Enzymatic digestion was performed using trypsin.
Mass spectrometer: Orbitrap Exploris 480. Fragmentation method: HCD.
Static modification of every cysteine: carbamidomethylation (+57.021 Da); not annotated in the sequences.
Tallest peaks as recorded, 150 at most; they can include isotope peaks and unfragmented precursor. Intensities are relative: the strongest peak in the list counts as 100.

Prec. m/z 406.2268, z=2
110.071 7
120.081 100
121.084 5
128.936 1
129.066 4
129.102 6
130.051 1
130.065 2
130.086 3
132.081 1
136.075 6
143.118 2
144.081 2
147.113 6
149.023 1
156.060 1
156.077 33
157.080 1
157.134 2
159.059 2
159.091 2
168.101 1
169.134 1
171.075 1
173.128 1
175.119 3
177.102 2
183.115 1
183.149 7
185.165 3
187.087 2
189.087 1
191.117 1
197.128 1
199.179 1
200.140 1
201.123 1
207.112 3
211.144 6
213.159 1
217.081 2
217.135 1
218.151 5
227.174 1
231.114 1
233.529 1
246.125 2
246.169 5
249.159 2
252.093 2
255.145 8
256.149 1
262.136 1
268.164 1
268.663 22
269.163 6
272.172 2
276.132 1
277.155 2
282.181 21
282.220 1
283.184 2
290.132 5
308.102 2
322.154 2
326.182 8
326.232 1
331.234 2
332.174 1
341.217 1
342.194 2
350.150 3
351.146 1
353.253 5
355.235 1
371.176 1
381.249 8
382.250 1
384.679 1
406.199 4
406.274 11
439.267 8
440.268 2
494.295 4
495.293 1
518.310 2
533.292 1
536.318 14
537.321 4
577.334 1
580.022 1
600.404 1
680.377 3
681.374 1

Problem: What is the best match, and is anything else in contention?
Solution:
1. AGFPLAVH, probability 99%

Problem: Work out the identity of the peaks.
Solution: 110.071 = H immonium, 120.081 = F immonium, 121.084 = F immonium isotope, 129.066 = b2+, 156.077 = y1+, 157.080 = y1+ isotope, 183.149 = internal PL-CO, 211.144 = internal PL, 255.145 = y2+, 256.149 = y2+ isotope, 268.663 = y5++, 269.163 = y5++ isotope, 276.132 = b3+, 282.181 = internal PLA, 283.184 = internal PLA isotope, 326.182 = y3+, 342.194 = y6++, 381.249 = internal PLAV, 382.250 = internal PLAV isotope, 439.267 = y4+, 440.268 = y4+ isotope, 536.318 = y5+, 537.321 = y5+ isotope

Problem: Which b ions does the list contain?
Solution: b2 and b3.

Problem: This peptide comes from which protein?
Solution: Peroxisomal trans-2-enoyl-CoA reductase (PECR, Q9BY49), residues 163 to 170.